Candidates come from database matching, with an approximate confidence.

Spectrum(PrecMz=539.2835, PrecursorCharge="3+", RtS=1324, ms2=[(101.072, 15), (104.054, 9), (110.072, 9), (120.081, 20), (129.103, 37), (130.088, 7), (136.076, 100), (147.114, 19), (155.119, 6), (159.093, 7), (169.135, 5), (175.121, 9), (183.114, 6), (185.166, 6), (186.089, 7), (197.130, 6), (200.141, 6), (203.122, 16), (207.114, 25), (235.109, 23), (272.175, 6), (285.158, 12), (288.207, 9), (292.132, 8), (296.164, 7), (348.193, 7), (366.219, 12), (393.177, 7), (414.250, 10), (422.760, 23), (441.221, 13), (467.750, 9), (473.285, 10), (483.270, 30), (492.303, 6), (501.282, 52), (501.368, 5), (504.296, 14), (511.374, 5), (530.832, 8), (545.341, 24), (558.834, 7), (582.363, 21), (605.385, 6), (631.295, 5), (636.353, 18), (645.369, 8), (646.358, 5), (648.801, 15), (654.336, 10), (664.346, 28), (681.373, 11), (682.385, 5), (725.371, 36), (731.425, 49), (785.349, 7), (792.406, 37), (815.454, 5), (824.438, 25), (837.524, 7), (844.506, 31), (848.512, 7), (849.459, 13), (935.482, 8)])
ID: RGSLSYQVANVYMK [firm, 99%]
Precursor mass error: +6.1 ppm; Matched intensity: 48%; Cleavages seen: 8 of 13; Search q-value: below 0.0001; From protein: Lambda repressor-like, DNA-binding domain protein (DEACI_1504, A0A8S0WYM4); Location: 118-131; Species: Acididesulfobacillus acetoxydans; Residues whose order the peaks leave open: R1-L4, N10-V11, Y12-M13
Assigned peaks: 136.076: Y immonium | 501.282: b5 | 129.103: y1-H2O | 792.406: b7 | 725.371: y6 | 483.270: b5-H2O | 664.346: b6 | 824.438: y7 | 147.114: y1 | 636.353: a6 | 101.072: Q immonium | 441.221: y3 | 285.158: internal VAN | 654.336: y5 | 414.250: b4 | 473.285: a5 | 104.054: M immonium | 130.088: y1-NH3
Likely co-fragmented peptide: AYLWKEIR (2+), giving 175.121: y1 | 235.109: b2 | 288.207: y2 | 348.193: b3 | 545.341: y4 | 731.425: y5 | 844.506: y6

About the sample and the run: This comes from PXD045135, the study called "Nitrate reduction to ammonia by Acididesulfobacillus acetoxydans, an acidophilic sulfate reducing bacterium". Sample from Acididesulfobacillus acetoxydans. Sample details: strain: DSM 29876; material: cells; medium: anoxic basal medium with glycerol and yeast extract; time: mid-exponential phase; treatment: sulfate as electron acceptor (20 mM sulfate). The protease here was trypsin. Instrument: Orbitrap Exploris 480; fragmentation: HCD.